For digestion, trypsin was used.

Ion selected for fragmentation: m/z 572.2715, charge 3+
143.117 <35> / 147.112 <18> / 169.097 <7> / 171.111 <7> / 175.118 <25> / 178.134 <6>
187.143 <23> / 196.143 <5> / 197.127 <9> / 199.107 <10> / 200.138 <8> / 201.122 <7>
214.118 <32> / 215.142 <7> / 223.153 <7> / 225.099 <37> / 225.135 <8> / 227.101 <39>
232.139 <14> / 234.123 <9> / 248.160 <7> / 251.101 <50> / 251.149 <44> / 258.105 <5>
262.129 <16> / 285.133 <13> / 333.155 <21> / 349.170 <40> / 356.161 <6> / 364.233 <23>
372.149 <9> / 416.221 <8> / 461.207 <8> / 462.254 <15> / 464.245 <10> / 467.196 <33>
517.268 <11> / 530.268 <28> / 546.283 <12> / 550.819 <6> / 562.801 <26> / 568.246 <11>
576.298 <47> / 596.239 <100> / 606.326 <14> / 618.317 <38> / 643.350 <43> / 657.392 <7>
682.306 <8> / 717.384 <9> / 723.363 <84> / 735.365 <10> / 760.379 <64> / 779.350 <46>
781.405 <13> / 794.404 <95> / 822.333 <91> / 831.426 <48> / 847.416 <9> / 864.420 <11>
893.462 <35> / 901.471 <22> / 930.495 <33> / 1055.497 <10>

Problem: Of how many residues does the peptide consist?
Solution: Length: 15 residues.

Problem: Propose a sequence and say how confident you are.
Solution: SHNQEPEVAFNISDK, 0.99

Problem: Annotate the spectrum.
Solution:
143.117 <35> ? / 147.112 <18> y1+ / 169.097 <7> ? / 171.111 <7> ? / 175.118 <25> ? / 178.134 <6> ?
187.143 <23> ? / 196.143 <5> ? / 197.127 <9> ? / 199.107 <10> ? / 200.138 <8> ? / 201.122 <7> ?
214.118 <32> ? / 215.142 <7> ? / 223.153 <7> ? / 225.099 <37> b2+ / 225.135 <8> ? / 227.101 <39> ?
232.139 <14> ? / 234.123 <9> ? / 248.160 <7> ? / 251.101 <50> ? / 251.149 <44> ? / 258.105 <5> ?
262.129 <16> ? / 285.133 <13> ? / 333.155 <21> AFN internal / 349.170 <40> y3+ / 356.161 <6> ? / 364.233 <23> ?
372.149 <9> NQE internal / 416.221 <8> ? / 461.207 <8> b8++ / 462.254 <15> y4+ / 464.245 <10> ? / 467.196 <33> b4+
517.268 <11> ? / 530.268 <28> ? / 546.283 <12> ? / 550.819 <6> ? / 562.801 <26> ? / 568.246 <11> a5+
576.298 <47> y5+ / 596.239 <100> b5+ / 606.326 <14> ? / 618.317 <38> ? / 643.350 <43> ? / 657.392 <7> ?
682.306 <8> ? / 717.384 <9> ? / 723.363 <84> y6+ / 735.365 <10> ? / 760.379 <64> ? / 779.350 <46> ?
781.405 <13> ? / 794.404 <95> y7+ / 822.333 <91> b7+ / 831.426 <48> ? / 847.416 <9> ? / 864.420 <11> ?
893.462 <35> y8+ / 901.471 <22> ? / 930.495 <33> ? / 1055.497 <10> ?